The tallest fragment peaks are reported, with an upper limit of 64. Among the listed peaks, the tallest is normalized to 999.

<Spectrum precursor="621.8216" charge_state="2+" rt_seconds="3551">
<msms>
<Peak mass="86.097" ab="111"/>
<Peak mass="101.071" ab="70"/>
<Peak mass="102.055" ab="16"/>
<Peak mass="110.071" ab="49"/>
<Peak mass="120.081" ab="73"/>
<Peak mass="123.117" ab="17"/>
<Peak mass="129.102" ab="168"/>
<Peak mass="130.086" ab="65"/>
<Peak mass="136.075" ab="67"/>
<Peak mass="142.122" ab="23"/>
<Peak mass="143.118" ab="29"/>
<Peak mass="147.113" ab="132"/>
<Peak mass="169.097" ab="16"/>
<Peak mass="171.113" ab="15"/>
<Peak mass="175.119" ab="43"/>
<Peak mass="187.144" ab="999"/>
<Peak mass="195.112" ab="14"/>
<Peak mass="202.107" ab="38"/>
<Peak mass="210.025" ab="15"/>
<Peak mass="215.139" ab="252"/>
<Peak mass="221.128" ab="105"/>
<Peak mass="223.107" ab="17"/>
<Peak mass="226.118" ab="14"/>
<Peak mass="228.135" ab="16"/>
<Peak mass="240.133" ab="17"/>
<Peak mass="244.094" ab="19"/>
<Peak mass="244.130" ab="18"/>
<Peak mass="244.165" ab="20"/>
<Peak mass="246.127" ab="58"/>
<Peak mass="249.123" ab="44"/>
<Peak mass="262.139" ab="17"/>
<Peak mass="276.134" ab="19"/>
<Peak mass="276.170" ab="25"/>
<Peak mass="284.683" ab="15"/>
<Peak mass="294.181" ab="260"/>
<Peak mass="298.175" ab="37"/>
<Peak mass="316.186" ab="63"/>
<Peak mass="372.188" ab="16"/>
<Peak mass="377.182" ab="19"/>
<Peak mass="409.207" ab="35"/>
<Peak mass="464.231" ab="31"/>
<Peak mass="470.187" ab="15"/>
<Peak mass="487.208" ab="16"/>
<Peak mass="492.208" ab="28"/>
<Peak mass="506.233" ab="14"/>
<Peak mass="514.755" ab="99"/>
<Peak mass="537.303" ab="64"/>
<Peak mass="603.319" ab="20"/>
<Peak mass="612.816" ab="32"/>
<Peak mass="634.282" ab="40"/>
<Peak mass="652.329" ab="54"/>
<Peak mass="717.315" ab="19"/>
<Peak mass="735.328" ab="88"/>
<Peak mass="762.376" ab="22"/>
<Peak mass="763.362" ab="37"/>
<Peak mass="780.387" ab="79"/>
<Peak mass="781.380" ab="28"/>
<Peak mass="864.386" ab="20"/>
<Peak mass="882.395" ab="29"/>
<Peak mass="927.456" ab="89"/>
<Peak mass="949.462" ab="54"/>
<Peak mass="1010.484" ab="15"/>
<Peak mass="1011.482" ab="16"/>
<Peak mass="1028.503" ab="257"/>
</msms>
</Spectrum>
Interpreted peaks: imm L/I (86.097), imm Q (101.071), imm F (120.081), y1-H2O (129.102), y1-NH3 (130.086), y1 (147.113), a2 (187.144), b2 (215.139), int(TF-CO) (221.128), int(QD) (244.094), int(DK) (244.130), int(TF) (249.123), int(FQ) (276.134), y2-H2O (276.170), y2 (294.181), b3-H2O (298.175), b3 (316.186), int(QDK) (372.188), int(TFQ) (377.182), y3 (409.207), y7++ (464.231), int(TFQD) (492.208), y8++ (514.755), y4 (537.303), prec-H2O++ (612.816), y5 (652.329), y6-H2O (762.376), y6-NH3 (763.362), y6 (780.387), y7 (927.456), b8 (949.462), y8-H2O (1010.484), y8-NH3 (1011.482), y8 (1028.503)
Candidate peptides:
1. TITFQDKDFK 99%
Mods: none; Elemental formula: C57H87N13O18; Precursor error: -0.4 ppm; Share of listed intensity explained: 81%; Bonds covered: 8 of 9; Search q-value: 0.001; Source protein: Galectin-2 (Lgals2, Q9CQW5); Organism: Mus musculus; Stretches of unproven order: T1-I2

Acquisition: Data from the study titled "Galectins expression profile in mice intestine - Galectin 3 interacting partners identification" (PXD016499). Material from Mus musculus was analysed. Sample conditions: strain: C57BL/6; material: jejunum enterocytes. The proteins had been digested by trypsin. Fragmentation method: HCD.